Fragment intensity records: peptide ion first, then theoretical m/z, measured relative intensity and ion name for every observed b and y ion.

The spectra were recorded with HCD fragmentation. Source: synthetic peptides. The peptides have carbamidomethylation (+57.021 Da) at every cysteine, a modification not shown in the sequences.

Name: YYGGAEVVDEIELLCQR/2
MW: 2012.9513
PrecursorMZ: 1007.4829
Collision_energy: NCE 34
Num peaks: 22
175.119 23 y1
303.178 11 y2
327.134 15 b2
384.155 7 b3
441.177 4 b4
463.208 35 y3
512.214 4 b5
576.292 27 y4
641.257 10 b6
689.376 37 y5
740.325 11 b7
818.419 41 y6
839.393 4 b8
931.503 33 y7
1060.546 51 y8
1175.573 82 y9
1274.641 100 y10
1373.709 45 y11
1502.752 29 y12
1573.789 8 y13
1630.811 6 y14
1687.832 26 y15

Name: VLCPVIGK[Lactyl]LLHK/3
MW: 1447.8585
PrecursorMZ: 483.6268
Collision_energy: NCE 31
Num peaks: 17
147.113 40 y1
213.160 100 b2
284.172 19 y2
373.190 5 b3
397.256 9 y3
440.784 9 y7²⁺
490.319 5 y8²⁺
510.340 8 y4
526.812 3 b9²⁺
538.845 39 y9²⁺
569.312 1 b5
651.884 1 b11²⁺
710.456 4 y5
767.477 37 y6
880.561 24 y7
979.630 11 y8
1076.683 11 y9

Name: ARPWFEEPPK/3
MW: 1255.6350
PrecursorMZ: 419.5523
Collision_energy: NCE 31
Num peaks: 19
147.113 26 y1
171.113 9 y3²⁺
228.146 21 b2
244.166 54 y2
256.142 10 b4²⁺
300.155 1 y5²⁺
325.198 2 b3
329.677 1 b5²⁺
341.218 100 y3
373.690 1 y6²⁺
394.198 4 b6²⁺
470.261 9 y4
511.278 47 b4
593.306 1 y9²⁺
599.304 42 y5
658.346 26 b5
746.372 7 y6
787.389 17 b6
932.451 3 y7